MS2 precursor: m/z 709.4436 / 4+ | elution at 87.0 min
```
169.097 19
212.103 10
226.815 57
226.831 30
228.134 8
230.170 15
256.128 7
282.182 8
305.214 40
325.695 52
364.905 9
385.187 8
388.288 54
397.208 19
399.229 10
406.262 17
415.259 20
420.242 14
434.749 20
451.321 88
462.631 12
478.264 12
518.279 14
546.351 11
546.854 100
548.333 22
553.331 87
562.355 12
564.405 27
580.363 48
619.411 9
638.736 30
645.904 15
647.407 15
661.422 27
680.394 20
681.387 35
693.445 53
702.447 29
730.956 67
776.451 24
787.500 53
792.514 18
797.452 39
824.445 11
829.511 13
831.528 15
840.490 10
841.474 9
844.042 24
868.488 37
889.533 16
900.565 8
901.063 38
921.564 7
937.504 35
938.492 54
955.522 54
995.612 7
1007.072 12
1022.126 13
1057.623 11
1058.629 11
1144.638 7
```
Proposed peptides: {"[+304.2071]-AVQGK[+304.2071]PTIGLLNLEVLEK[+304.2071]": "99%"}
Elemental formula: C111[13C]21H227N25[15N]6O35
Calculated monoisotopic mass: 2833.7463 Da
Explained intensity: 36%
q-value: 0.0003
Stretches of unproven order: A1-K5, P6-T7
Peak labels: 451.321 = y1+ | 580.363 = y2+ | 693.445 = y3+ | 792.514 = y4+ | 921.564 = y5+ | 546.854 = b5++ | 645.904 = b7++ | 702.447 = b8++ | 730.956 = b9++ | 787.500 = b10++ | 844.042 = b11++ | 901.063 = b12++ | 1022.126 = b14++ | 562.355 = y2-H2O+ | 305.214 = cleaved tag

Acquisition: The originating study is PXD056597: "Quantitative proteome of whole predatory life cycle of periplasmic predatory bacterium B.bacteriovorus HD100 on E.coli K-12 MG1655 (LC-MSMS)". Sample source (organism): Bdellovibrio bacteriovorus HD100. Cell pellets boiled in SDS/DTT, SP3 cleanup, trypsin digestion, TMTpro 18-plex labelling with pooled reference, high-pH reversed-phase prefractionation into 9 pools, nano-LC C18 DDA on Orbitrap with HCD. Enzyme: trypsin. Tandem mass spectra were obtained on Orbitrap Fusion Lumos.